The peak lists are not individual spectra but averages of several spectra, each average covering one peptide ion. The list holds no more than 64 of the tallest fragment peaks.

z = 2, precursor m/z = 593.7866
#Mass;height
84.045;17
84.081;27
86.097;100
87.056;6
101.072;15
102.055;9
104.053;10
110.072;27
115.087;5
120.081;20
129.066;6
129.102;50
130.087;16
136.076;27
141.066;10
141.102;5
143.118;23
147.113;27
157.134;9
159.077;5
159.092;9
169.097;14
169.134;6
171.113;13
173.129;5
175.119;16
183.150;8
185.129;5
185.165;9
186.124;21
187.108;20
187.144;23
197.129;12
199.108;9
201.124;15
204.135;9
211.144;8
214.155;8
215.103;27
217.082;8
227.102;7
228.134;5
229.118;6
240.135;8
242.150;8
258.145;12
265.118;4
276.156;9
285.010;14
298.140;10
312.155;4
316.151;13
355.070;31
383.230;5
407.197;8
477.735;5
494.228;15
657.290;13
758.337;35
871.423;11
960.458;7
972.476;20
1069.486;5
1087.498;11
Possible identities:
  VDTLTYSMEK, confident
Chemical formula: C51H83N11O19S; Calculated mass: 1185.5587 Da; Explained intensity: 55%; Bond coverage: 9 of 9; Protein: Hydroxamate siderophore receptor FhuE (fhuE, P16869); Organism: Escherichia coli; Residues whose order the peaks leave open: none
Identified fragments:
* 147.113 = y1
* 276.156 = y2
* 407.197 = y3
* 494.228 = y4
* 657.290 = y5
* 758.337 = y6
* 871.423 = y7
* 972.476 = y8
* 1087.498 = y9
* 215.103 = b2
* 316.151 = b3
* 129.102 = y1-H2O
* 130.087 = y1-NH3
* 258.145 = y2-H2O
* 477.735 = y8-H2O²⁺
* 1069.486 = y9-H2O
* 298.140 = b3-H2O
* 187.108 = a2
* 217.082 = internal DT
* 265.118 = internal TY
* 84.045 = Imm-E-H2O
* 84.081 = Imm-K-NH3
* 86.097 = Imm-L/I
* 102.055 = Imm-E
* 104.053 = Imm-M
* 136.076 = Imm-Y

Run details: In terms of species, the sample is from Escherichia coli. Fragmented by HCD.